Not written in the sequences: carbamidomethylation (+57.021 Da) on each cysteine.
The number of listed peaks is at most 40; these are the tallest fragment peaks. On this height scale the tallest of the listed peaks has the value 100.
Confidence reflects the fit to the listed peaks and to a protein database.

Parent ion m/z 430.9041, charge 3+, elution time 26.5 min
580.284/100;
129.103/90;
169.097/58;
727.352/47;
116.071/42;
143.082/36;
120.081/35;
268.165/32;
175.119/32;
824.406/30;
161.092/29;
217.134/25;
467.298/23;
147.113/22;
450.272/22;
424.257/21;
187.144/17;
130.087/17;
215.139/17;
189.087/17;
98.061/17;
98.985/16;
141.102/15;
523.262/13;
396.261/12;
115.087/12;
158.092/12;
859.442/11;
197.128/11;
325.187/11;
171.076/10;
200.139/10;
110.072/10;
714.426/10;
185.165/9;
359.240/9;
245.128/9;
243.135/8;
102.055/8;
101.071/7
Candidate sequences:
  AKPAVPFGGQYR, almost certain
Elemental formula: C60H91N17O15 | Monoisotopic mass: 1289.6881 Da | Error: +1.9 ppm | Matched intensity: 40% | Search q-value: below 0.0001 | Measured neutral mass: 1289.690 Da | Residues the ladder does not order: A1-K2, P3-V5, G9-Y11
Ion assignments: 175.119 -> y1; 523.262 -> y4; 580.284 -> y5; 727.352 -> y6; 824.406 -> y7; 200.139 -> b2; 467.298 -> b5; 158.092 -> y1-NH3; 450.272 -> b5-NH3; 268.165 -> internal PAV; 396.261 -> internal KPAV; 101.071 -> imm Q; 120.081 -> imm F

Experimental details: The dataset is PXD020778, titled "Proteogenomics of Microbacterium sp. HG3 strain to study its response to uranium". Organism of origin: Microbacterium sp. Conditions of this sample: strain: HG3. Protein digestion was performed with trypsin. Acquisition instrument: Q Exactive HF.